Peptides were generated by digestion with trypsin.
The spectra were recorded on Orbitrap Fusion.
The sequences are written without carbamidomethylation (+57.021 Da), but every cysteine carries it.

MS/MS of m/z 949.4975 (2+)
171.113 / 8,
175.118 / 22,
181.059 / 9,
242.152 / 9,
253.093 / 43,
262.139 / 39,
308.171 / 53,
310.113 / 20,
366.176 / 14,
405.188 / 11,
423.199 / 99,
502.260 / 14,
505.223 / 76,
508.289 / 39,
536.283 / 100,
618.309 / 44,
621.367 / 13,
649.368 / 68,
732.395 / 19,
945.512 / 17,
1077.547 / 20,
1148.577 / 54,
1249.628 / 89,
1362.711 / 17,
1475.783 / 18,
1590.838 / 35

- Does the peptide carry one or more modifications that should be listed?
  Modifications to report: none.

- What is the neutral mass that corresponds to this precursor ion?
  Take the m/z, subtract 1.00728, multiply what remains by 2, and you get 1896.980 Da.

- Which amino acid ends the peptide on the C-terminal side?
  Lysine, K.

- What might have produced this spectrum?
  IGHDLITASGTTLLGADDK
Assignment confidence: 99%
Not ruled out: none found

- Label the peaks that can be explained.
  b5 (536.283), b4 (423.199), y13 (1249.628), y5 (505.223), b6 (649.368), y12 (1148.577), b3 (308.171), y6 (618.309), int HD (253.093), a5 (508.289), y2 (262.139), y16 (1590.838), y11 (1077.547), int GHD (310.113), b7-H2O (732.395), y15 (1475.783), y14 (1362.711), int HDL (366.176), a6 (621.367), b4-H2O (405.188), int LGA (242.152), b2 (171.113)

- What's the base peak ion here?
  m/z 536.283 is assigned as b5, that is, the first 5 residues (IGHDL), charge 1+.

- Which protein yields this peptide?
  Peptidase T (pepT, Q5LLU1, Ruegeria pomeroyi), residues 128 to 146.

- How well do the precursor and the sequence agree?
  The calculated value is m/z 949.4969, and the resulting error is +0.6 ppm.